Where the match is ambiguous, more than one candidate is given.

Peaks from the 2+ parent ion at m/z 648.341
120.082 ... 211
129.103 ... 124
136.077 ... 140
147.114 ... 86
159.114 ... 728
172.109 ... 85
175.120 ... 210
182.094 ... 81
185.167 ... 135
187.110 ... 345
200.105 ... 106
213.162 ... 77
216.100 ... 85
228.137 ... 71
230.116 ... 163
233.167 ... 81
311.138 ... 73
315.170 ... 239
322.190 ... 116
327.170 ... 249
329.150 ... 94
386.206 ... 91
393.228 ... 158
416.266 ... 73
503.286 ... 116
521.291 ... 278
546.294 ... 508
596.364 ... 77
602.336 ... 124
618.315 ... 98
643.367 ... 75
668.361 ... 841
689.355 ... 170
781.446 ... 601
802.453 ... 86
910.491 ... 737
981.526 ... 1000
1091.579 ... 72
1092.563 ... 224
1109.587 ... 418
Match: SVQAEIFQAFR [99%]
Molecular formula: C59H90N16O17 | Calculated mass: 1294.6670 Da | Bonds covered: 9 of 10
Assigned peaks:
- 981.526: y8
- 668.361: y5
- 910.491: y7
- 159.114: a2
- 781.446: y6
- 546.294: y9-H2O^2
- 1109.587: y9
- 187.110: b2
- 521.291: y4
- 315.170: b3
- 1092.563: y9-NH3
- 120.082: imm F
- 175.120: y1
- 393.228: y3
- 322.190: y2
- 200.105: int QA
- 329.150: int QAE
- 386.206: b4
- 172.109: int QA-CO
- 311.138: int QAE-H2O
- 1091.579: y9-H2O
- 228.137: int VQ

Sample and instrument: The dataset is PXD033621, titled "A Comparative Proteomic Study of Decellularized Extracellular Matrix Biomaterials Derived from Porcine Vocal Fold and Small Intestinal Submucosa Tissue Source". Species sampled: Sus scrofa. Sample conditions: material: small intestinal submucosa; treatment: decellularized (commercial). For digestion, trypsin was used. Data were collected on Orbitrap Fusion.